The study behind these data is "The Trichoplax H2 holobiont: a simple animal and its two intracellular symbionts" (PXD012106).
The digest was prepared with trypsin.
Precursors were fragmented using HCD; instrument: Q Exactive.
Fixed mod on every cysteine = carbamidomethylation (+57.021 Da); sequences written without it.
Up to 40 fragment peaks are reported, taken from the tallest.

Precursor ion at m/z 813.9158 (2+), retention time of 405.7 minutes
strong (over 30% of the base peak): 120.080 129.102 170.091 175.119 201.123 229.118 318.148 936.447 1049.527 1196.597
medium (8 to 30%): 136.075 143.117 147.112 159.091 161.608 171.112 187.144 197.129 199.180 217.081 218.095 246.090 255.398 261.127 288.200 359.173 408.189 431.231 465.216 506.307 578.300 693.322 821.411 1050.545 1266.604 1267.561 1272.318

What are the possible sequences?
1) GLM[Oxidation]LFIDEADAFLR, very high, 99%

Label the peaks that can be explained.
120.080 -> immonium F | 143.117 -> a(2) | 171.112 -> b(2) | 175.119 -> y(1) | 201.123 -> int. ID-CO | 229.118 -> int. ID | 261.127 -> int. LM[Oxidation] | 288.200 -> y(2) | 318.148 -> b(3) | 431.231 -> b(4) | 506.307 -> y(4) | 578.300 -> b(5) | 821.411 -> y(7) | 936.447 -> y(8) | 1049.527 -> y(9) | 1196.597 -> y(10)

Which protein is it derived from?
AAA+ ATPase domain-containing protein (TRIADDRAFT_26755, B3RZM6, Trichoplax adhaerens), residues 402 to 415.

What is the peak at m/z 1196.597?
The ion observed at m/z 1196.597 is y(10). It represents the last 10 residues (FIDEADAFLR), charge 1+.

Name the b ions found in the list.
b2, b3, b4 and b5.

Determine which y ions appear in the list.
y1, y2, y4, y7, y8, y9 and y10.